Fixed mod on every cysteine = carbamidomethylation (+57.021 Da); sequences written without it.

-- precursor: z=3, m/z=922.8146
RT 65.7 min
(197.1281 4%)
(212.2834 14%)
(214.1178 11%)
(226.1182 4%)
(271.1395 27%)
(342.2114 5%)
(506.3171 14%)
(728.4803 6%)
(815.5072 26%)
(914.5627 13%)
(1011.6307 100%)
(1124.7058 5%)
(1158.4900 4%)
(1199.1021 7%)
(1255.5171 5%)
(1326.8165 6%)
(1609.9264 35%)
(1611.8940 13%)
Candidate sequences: {"GVNVDCVFEHPGETTIPVSVQVVKR": "90%"}
Monoisotopic mass: 2765.4170 Da | Mass error: +1.8 ppm | Explained intensity: 84% | Source protein: Crotonyl-CoA carboxylase/reductase (SAMN04488557_0099, A0A1I7MTN1) | Location: 306-330 | Precursor neutral mass: 2765.422 Da | Residues the ladder does not order: G1-N3, D5-H10, P11-E13, V20-R25
Peak annotations: 1011.63 -> y9 | 1609.93 -> y15 | 271.14 -> b3 | 815.51 -> y7 | 506.32 -> y9 2+ | 914.56 -> y8 | 214.12 -> internal-VN | 1199.10 -> y21 2+ | 728.48 -> y6 | 1326.82 -> y12 | 1124.71 -> y10 | 197.13 -> internal-PV

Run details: Sample species: Hyphomicrobium sp. MC8b. Conditions of this sample: strain: MC8b; material: cells; medium: mineral minimal medium; time: exponential phase; genome: PRJEB40967. enzyme=trypsin. The measurements were made on Q Exactive HF.